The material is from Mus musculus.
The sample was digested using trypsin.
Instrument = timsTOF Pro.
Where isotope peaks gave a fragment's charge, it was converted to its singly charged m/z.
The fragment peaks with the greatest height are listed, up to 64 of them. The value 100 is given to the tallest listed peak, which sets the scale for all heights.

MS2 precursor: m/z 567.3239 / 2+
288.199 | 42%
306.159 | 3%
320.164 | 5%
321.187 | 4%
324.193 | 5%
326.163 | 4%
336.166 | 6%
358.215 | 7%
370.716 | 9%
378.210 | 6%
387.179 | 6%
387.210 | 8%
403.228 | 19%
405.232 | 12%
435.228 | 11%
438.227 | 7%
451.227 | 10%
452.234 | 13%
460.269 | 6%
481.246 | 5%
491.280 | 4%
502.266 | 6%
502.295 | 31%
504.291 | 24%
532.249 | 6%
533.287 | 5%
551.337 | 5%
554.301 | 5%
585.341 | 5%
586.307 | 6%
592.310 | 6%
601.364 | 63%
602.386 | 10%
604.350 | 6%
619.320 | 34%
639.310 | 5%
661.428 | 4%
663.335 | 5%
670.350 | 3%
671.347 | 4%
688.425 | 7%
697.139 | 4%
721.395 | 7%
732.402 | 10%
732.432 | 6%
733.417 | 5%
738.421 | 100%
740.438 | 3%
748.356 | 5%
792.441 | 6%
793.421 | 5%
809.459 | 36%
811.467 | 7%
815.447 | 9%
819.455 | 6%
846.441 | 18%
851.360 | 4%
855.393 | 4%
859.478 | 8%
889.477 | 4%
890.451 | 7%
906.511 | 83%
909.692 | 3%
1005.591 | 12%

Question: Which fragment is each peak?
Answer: 288.199 (y2), 378.210 (b5-H2O), 403.228 (y3), 405.232 (y7 2+), 451.227 (internal HVVD), 502.295 (y4), 504.291 (internal PAHVV), 533.287 (b6), 601.364 (y5), 619.320 (internal PAHVVD), 721.395 (y6-NH3), 738.421 (y6), 792.441 (y7-NH3), 809.459 (y7), 846.441 (b9), 889.477 (y8-NH3), 906.511 (y8)

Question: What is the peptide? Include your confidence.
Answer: AGVPAHVVDLR, 99%

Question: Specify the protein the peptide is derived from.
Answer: L-threonine aldolase (Tha1, Q6XPS7), residues 34 to 44.